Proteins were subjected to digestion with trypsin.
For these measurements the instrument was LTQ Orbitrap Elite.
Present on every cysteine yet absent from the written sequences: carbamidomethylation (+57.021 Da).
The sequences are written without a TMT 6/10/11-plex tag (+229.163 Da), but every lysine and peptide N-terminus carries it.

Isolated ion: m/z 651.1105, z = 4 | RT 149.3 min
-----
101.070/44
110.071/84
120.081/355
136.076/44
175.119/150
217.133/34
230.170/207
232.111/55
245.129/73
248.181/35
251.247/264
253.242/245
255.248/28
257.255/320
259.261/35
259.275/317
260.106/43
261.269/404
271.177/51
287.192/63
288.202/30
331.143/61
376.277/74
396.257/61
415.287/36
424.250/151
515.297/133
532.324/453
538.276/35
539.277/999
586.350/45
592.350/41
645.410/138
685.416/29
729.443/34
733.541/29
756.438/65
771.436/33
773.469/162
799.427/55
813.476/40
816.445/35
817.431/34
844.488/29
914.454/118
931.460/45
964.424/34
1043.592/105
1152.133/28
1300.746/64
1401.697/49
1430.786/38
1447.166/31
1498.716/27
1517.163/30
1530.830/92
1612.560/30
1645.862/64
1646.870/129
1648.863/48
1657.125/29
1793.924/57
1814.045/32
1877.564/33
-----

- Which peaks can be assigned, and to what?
  175.12: y1
288.20: y2
532.32: y4
645.41: y5
773.47: y6
1043.59: y9
729.44: y11²⁺
844.49: y13²⁺
287.19: b1
424.25: b2
539.28: b3
799.43: b5
914.45: b6
271.18: y2-NH3
515.30: y4-NH3
756.44: y6-NH3
396.26: a2
771.44: a5
217.13: internal PF-CO
245.13: internal PF
415.29: internal GK
586.35: internal GKGN
101.07: Q immonium
110.07: H immonium
120.08: F immonium
230.17: cleaved tag

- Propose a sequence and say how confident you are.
  GHDLFDTEGKGNVQLPFIR - 99%

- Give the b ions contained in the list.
  b1, b2, b3, b5 and b6.

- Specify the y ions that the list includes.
  y1, y2, y4, y5, y6, y9, y11 and y13.

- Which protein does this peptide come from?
  NAD(P)H oxidase (H2O2-forming) (MGAL_10B003361, A0A8B6EV54), residues 122 to 140.

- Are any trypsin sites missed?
  1 (after K10).